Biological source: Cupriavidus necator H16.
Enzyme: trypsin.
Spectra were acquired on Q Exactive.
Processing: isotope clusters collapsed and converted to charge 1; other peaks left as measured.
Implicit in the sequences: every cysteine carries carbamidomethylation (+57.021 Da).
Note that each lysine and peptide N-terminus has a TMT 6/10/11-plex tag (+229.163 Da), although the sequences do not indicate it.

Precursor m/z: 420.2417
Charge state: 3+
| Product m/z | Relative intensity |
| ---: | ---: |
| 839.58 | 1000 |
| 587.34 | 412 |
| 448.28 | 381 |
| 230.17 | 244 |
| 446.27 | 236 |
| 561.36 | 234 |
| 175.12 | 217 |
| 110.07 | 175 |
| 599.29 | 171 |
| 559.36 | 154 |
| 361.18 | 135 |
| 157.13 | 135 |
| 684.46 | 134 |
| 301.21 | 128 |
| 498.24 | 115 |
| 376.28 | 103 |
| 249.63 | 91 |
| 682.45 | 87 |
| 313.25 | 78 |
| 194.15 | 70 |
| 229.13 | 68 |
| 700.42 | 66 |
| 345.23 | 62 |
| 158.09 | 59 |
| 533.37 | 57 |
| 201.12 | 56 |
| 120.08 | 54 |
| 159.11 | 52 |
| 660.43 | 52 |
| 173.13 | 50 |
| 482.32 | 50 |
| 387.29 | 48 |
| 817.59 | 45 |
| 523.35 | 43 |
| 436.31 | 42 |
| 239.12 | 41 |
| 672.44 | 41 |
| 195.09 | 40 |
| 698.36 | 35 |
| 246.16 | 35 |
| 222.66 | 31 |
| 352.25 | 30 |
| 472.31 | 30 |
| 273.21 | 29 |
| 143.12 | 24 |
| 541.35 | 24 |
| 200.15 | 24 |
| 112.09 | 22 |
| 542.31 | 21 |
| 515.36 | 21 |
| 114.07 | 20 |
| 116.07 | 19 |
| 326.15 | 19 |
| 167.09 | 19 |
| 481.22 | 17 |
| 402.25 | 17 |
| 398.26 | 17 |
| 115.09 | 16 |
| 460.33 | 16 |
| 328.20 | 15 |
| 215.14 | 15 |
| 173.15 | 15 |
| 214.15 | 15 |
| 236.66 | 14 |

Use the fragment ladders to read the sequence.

The precursor appears at m/z 420.2417 with charge 3+; its neutral mass is 1257.703 Da.

With water plus a proton (19.018) as the starting point, the y ladder from the C-terminus reads:
y1 175.12: +156.10 = R
y? 361.18: +186.06 = a gap consistent with W, or A + D, or E + G
y? 498.24: +137.06 = H
y? 599.29: +101.05 = T
y? 698.36: +99.07 = V
Last y -> MH+ (whole peptide): 560.35 = a stretch that the mass alone does not identify

Reading from the N-terminal end, the b series starts at a proton (1.007):
b1 301.21: +300.20 = A with the terminal +229.16
b2 448.28: +147.07 = F
b3 561.36: +113.08 = L/I
b4 660.43: +99.07 = V

Combined: AFLVTH[186.06 Da]R. These steps give only the mass of each gap. L is written for L/I.

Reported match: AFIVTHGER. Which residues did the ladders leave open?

GE weighs 186.064, for the gap of 186.06.
Total: 1257.703 Da calculated, 1257.703 Da from the precursor.

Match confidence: very high
Peak assignments: imm H (110.07), imm R-NH3 (112.09), imm F (120.08), y1-NH3 (158.09), y1 (175.12), intact tag (230.17), y4(2+) (249.63), a1 (273.21), b1 (301.21), y3 (361.18), b2 (448.28), y4-NH3 (481.22), y4 (498.24), a3 (533.37), b3 (561.36), y5 (599.29), b4 (660.43), y6 (698.36)